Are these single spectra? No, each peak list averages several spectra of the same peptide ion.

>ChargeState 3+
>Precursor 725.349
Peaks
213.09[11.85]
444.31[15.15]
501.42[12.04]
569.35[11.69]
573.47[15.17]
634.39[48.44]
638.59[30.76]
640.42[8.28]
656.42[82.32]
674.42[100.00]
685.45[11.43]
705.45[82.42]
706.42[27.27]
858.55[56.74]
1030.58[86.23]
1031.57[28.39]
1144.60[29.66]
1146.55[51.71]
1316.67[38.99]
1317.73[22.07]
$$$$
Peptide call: RQGSSASLAGDDPNLADEGVSK (confidence 90%)
Formula: C87H144N28O37
Peak labels:
501.42  y5-H2O
569.35  b6-H2O
573.47  b12++
634.39  y6
656.42  b7-H2O
674.42  b7
685.45  y14-H2O++
705.45  y7
706.42  y7 isotope
858.55  b9
1030.58  b11
1031.57  b11 isotope
1144.60  y11
1316.67  y13
1317.73  y13 isotope

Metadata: The sample analysed here came from Zea mays. Note that fragmentation was by HCD. Low-resolution MS/MS; allow 0.5 m/z on fragment masses.